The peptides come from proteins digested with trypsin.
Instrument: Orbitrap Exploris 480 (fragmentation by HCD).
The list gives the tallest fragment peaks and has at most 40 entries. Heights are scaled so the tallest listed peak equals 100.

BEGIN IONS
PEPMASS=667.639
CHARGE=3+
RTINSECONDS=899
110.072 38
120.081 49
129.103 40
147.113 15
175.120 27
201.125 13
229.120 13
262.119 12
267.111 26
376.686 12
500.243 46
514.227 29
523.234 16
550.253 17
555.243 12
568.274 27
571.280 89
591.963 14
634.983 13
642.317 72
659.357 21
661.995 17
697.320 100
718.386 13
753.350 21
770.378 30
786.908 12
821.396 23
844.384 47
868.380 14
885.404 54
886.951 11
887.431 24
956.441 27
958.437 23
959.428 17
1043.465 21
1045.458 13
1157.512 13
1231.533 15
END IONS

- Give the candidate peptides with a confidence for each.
  HETSLEFNSADQAAGMHR - very strong, 99%

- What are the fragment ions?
  175.12 [y1]; 500.24 [y4]; 571.28 [y5]; 642.32 [y6]; 770.38 [y7]; 885.40 [y8]; 956.44 [y9]; 1043.47 [y10]; 1157.51 [y11]; 267.11 [b2]; 568.27 [b5]; 697.32 [b6]; 844.38 [b7]; 958.44 [b8]; 1045.46 [b9]; 523.23 [b9++]; 1231.53 [b11]; 753.35 [y7-NH3]; 868.38 [y8-NH3]; 514.23 [b9-H2O++]; 201.13 [SL internal]; 262.12 [FN internal]; 110.07 [immonium H]; 120.08 [immonium F]

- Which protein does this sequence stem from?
  Uncharacterized protein (DEACI_2922, A0A8S0W948), residues 68 to 85.

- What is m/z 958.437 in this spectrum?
  For m/z 958.437, the assignment is b8: the first 8 residues (HETSLEFN), charge 1+.

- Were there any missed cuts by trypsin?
  Zero.